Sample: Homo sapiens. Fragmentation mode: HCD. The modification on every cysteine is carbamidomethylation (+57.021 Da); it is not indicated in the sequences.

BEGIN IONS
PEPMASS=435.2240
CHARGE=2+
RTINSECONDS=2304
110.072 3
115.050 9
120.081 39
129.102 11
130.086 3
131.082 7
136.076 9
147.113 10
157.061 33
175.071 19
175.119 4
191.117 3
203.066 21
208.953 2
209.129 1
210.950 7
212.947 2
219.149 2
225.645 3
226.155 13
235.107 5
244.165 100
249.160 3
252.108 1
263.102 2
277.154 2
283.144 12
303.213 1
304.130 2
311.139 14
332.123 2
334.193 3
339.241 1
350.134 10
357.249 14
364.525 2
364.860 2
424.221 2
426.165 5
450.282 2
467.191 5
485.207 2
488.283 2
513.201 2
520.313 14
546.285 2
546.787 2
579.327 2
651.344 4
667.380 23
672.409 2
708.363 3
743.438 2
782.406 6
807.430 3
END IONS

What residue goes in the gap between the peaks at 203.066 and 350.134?
The gap comes to 147.068. The residue that fits is phenylalanine (F), residue mass 147.068.

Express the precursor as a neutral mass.
868.433 Da. Working: subtract the proton mass 1.00728 from the m/z, then multiply by 2.

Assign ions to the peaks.
* 147.113 = y1 +K
* 244.165 = y2 +P
* 357.249 = y3 +I
* 520.313 = y4 +Y
* 667.380 = y5 +F
* 334.193 = y5²⁺
* 782.406 = y6 +D
* 203.066 = b2 +SD
* 350.134 = b3 +F
* 513.201 = b4 +Y
* 129.102 = y1-H2O
* 130.086 = y1-NH3
* 226.155 = y2-H2O
* 339.241 = y3-H2O
* 332.123 = b3-H2O
* 175.071 = a2
* 485.207 = a4
* 235.107 = int(DF-CO)
* 249.160 = int(YI-CO)
* 263.102 = int(DF)
* 277.154 = int(YI)
* 283.144 = int(FY-CO)
* 311.139 = int(FY)
* 424.221 = int(FYI)
* 426.165 = int(DFY)
* 120.081 = Imm-F
* 136.076 = Imm-Y

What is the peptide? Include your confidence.
1) SDFYIPK - 99%

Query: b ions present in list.
b2, b3 and b4.

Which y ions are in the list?
y1, y2, y3, y4, y5 and y6.

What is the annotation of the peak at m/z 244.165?
Peak m/z 244.165 -> y2: the last 2 residues (PK), charge 1+.

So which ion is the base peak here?
What appears at m/z 244.165 is y2, namely the last 2 residues (PK), charge 1+.